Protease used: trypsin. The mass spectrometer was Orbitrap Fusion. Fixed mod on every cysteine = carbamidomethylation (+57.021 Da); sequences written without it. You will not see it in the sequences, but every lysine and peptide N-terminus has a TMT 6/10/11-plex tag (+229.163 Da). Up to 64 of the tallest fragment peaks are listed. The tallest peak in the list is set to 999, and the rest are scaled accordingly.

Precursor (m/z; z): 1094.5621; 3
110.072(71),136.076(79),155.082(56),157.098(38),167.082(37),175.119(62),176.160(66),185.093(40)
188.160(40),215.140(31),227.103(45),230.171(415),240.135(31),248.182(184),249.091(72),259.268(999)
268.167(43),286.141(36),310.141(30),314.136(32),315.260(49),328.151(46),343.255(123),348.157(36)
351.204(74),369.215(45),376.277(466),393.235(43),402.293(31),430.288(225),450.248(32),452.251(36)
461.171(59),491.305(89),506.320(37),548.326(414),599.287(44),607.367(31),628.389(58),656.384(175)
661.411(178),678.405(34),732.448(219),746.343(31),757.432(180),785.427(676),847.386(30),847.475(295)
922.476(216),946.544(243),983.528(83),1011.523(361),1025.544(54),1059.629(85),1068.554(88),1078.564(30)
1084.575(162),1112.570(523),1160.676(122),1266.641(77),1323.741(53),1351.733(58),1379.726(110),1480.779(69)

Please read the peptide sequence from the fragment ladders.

Converting the precursor at m/z 1094.5621 (3+) to neutral mass gives 3280.664 Da.

y-ion ladder, read starting at the C-terminus, from H2O plus a proton (19.018):
y1 376.277: +357.259 = K(+229.16)
y2 491.305: +115.028 = D
y3 548.326: +57.021 = G
y4 661.411: +113.085 = L/I
y5 732.448: +71.037 = A
y6 847.475: +115.027 = D
y7 946.544: +99.069 = V
y8 1059.629: +113.085 = L/I
y9 1160.676: +101.047 = T
y10 1323.741: +163.065 = Y
From the end of the y ladder to the whole peptide (MH+): 1957.93 = unidentified residues

b ladder, read from the N-terminal end, beginning with a proton (1.007):
b1 343.255: +342.248 = L/I with the terminal +229.16
b2 430.288: +87.033 = S
b4 656.384: +226.096 = possibly E + P
b5 785.427: +129.043 = E
b7 1011.523: +226.096 = possibly E + P
b8 1112.570: +101.047 = T
b10 1266.641: +154.071 = possibly G + P
b11 1379.726: +113.085 = L/I
b12 1480.779: +101.053 = T

From b 1480.779, y 1323.741 and the neutral mass: 478.16 = unidentified residues

Result: LS<226.096>E<226.096>T<154.071>LT<478.16>YTLVDALGDK, incomplete where a mass is shown. Leu and Ile weigh the same, so both are written L.

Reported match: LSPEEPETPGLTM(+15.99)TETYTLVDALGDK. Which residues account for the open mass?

226.096: PE, 226.095 by calculation
226.096: PE, 226.095 by calculation
154.071: PG, 154.074 by calculation
478.16: M(+15.99)TET, 478.173 by calculation
Peptide mass: 3280.668 Da (calculated).

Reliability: 0.99
Fragment annotation:
136.076  Imm-Y
155.082  internal PG
157.098  internal SP-CO
167.082  internal SP-H2O
185.093  internal SP
215.140  internal LT
227.103  internal PE
230.171  tag ion
249.091  internal TM(+15.99)
268.167  internal PGL
286.141  internal VDA
310.141  internal PET-H2O
314.136  internal SPE
315.260  a1
328.151  internal PET
343.255  b1
369.215  internal TPGL
376.277  y1
402.293  a2
430.288  b2
491.305  y2
548.326  y3
628.389  a4
656.384  b4
661.411  y4
732.448  y5
757.432  a5
785.427  b5
847.475  y6
946.544  y7
983.528  a7
1011.523  b7
1059.629  y8
1084.575  a8
1112.570  b8
1160.676  y9
1266.641  b10
1323.741  y10
1351.733  a11
1379.726  b11
1480.779  b12